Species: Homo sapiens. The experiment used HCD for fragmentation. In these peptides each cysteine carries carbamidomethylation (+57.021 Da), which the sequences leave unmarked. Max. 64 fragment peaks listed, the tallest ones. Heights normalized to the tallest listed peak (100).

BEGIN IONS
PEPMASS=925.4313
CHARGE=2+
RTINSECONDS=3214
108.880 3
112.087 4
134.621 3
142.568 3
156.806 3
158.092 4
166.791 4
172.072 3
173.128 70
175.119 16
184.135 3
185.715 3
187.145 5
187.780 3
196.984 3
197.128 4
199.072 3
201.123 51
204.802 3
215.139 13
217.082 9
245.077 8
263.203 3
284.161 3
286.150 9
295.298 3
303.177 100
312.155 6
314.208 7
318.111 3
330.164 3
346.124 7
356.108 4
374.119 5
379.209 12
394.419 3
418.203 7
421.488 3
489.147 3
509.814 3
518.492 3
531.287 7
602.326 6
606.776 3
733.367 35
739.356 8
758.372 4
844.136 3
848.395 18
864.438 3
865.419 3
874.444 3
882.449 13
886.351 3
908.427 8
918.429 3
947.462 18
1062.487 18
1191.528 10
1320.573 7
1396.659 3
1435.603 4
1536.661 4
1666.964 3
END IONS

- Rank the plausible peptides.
  SLLTDEEDVDMALDQR
Posterior probability: 0.99

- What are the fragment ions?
  y2	303.18
a2	173.13
b2	201.12
y6	733.37
y9	1062.49
y7	848.40
y8	947.46
y1	175.12
int. LT	215.14
y10	1191.53
y2-NH3	286.15
int. TD	217.08
int. DE	245.08
int. TDE	346.12
y11	1320.57
b3	314.21
y3	418.20
y4	531.29
y5	602.33
int. LTD-H2O	312.16
int. DEE	374.12
int. LT-CO	187.15
y12	1435.60
int. LT-H2O	197.13
int. DEE-H2O	356.11
Imm-R-NH3	112.09
y13	1536.66
y1-NH3	158.09
int. LTD	330.16
int. DEED	489.15
int. DMA	318.11
int. TD-H2O	199.07